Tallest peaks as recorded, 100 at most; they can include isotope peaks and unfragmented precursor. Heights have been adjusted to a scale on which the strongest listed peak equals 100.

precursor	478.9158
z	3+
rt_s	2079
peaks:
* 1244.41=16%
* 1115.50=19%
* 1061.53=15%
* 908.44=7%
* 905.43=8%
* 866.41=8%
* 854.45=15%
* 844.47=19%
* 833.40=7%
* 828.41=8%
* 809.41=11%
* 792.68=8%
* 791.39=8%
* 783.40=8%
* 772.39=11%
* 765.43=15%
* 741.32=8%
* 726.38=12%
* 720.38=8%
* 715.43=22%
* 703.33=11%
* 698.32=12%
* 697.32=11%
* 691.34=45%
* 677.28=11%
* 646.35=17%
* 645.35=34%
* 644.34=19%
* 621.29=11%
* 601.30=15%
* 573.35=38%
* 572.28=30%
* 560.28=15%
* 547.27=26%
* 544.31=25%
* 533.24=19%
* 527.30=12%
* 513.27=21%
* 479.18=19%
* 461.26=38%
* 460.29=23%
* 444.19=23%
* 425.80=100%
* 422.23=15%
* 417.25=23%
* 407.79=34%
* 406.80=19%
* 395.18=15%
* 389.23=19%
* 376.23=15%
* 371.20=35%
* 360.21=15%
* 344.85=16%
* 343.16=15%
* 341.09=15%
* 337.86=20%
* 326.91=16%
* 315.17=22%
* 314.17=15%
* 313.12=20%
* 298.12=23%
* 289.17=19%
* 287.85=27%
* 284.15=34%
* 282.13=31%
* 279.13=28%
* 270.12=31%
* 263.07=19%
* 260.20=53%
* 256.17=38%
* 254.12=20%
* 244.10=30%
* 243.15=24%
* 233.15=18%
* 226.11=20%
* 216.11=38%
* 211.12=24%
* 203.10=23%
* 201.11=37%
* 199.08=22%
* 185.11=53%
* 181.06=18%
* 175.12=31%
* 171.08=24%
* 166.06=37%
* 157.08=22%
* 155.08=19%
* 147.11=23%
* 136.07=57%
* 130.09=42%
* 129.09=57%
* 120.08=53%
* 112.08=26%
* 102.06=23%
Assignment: TRGEQFADIAGAAK
Confidence: 0.55
Alternative assignments: anything else 0.45
Observed mass: 1433.726 Da
Identified fragments:
102.06  immonium E
120.08  immonium F
130.09  y(1)-NH3
147.11  y(1)
315.17  b(3)
417.25  y(5)
572.28  b(5)
645.35  y(7)
646.35  y(7) iso1
905.43  b(8)

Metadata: This one is from Corynebacterium glutamicum ATCC 13032. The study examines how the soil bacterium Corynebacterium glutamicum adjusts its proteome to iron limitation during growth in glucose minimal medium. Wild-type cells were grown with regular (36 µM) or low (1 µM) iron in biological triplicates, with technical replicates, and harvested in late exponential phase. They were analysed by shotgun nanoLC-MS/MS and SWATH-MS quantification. Cells disrupted by bead beating; soluble proteins digested in solution with trypsin; ultrafiltered through a 10 kDa filter; nanoLC-MS/MS shotgun (DDA) and SWATH-MS on a TripleTOF 6600. Sample conditions: strain: ATCC 13032; genotype: wild type; material: cells; medium: glucose minimal medium; time: late exponential phase; treatment: regular iron; dose: 36 µM iron. Proteins were subjected to digestion with trypsin. The experiment used TripleTOF 6600 as its mass spectrometer.